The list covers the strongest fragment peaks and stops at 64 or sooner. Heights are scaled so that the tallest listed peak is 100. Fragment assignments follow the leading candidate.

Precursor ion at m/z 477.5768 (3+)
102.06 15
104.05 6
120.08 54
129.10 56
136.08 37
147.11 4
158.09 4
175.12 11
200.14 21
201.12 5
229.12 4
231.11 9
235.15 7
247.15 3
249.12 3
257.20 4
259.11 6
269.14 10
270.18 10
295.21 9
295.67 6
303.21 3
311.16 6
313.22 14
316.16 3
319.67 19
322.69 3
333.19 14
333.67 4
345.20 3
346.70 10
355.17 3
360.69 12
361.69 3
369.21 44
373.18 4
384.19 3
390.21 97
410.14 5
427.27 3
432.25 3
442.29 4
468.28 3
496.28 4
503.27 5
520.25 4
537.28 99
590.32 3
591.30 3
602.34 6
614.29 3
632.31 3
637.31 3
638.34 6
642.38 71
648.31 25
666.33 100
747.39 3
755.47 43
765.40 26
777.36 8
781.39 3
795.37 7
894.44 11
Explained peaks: y_1 +R = 175.12, y_3 +GT = 333.19, y_4 +G = 390.21, y_5 +F = 537.28, y_5²⁺ = 269.14, b_2 +KK = 257.20, b_2²⁺ = 129.10, b_4 +DM = 503.27, b_5 +Y = 666.33, b_5²⁺ = 333.67, b_6 +V = 765.40, b_7 +E = 894.44, y_1-NH3 = 158.09, y_3-NH3 = 316.16, y_4-NH3 = 373.18, y_5-NH3 = 520.25, b_6-H2O = 747.39, a_5 = 638.34, int VE-CO = 201.12, int VE = 229.12, int DMY = 410.14, immonium E = 102.06, immonium M = 104.05, immonium F = 120.08, immonium Y = 136.08
Call: KKDMYVEFGGTR (high, 99%)
Chemical formula: C63H99N17O19S; Precursor mass error: +4.3 ppm; Share of listed intensity explained: 60%; Bonds covered: 8 of 11; Neutral mass: 1429.709 Da; Order taken from the database: D3-M4, G10-T11

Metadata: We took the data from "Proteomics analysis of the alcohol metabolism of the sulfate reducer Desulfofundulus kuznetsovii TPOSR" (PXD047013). The sample was sourced from Desulfofundulus sp. TPOSR. Experimental condition: strain: TPOSR (DSM 110707); genome: GCF_011393055.1; material: cells; treatment: methanol (20 mM) as electron donor; time: mid-exponential phase. Digestion enzyme: trypsin. The fragmentation method was HCD, and the measurements were made on Orbitrap Exploris 480.